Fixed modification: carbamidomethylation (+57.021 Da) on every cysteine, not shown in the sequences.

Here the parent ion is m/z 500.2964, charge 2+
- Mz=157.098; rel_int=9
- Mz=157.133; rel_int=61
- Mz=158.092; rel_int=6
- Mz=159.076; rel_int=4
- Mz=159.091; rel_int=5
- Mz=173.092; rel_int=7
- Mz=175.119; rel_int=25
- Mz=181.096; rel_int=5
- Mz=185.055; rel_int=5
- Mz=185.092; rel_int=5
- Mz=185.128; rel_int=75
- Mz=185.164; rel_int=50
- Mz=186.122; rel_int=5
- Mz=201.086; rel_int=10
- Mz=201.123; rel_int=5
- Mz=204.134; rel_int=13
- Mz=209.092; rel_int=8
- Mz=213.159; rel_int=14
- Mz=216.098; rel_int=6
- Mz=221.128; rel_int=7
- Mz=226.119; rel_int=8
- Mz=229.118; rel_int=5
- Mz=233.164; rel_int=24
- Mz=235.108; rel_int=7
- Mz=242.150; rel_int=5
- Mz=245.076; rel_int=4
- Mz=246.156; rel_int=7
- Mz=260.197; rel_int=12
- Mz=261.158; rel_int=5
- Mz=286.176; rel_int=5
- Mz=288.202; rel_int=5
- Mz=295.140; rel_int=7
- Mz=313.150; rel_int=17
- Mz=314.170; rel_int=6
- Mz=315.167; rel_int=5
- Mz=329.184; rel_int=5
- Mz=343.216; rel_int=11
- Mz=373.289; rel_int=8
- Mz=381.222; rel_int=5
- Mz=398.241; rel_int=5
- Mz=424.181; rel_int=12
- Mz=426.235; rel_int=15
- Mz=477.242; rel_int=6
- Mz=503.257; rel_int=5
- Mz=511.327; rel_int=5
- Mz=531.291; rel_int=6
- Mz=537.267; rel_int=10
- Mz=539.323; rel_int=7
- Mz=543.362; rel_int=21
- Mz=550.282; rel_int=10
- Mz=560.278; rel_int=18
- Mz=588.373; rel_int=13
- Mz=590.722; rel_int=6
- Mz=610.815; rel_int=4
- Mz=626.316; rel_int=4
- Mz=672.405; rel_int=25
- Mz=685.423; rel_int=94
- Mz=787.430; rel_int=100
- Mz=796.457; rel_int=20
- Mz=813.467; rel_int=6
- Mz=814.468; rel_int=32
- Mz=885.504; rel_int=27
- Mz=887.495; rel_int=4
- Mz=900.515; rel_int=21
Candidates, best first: {"VLDEGIVVR": "almost certain, 99%"}
Formula: C44H78N12O14
Mass error: +2.2 ppm
Explained intensity: 27%
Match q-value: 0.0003
Precursor neutral mass: 998.578 Da
Order not fixed by the main ion series: G5-V8
Ions assigned: 175.12 = y1, 543.36 = y5, 672.41 = y6, 787.43 = y7, 900.52 = y8, 213.16 = b2, 158.09 = y1-NH3, 185.16 = a2

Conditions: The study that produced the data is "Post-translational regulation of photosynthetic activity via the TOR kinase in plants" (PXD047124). Sample organism: Nicotiana benthamiana. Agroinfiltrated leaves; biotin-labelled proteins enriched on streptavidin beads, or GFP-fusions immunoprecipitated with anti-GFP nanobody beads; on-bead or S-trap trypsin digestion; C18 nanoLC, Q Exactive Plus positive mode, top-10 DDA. Recorded for this sample: material: leaf; treatment: biotin labelling; time: 30 min; extract: streptavidin enrichment of biotinylated proteins. Cleavage enzyme: trypsin. Fragmentation method: HCD.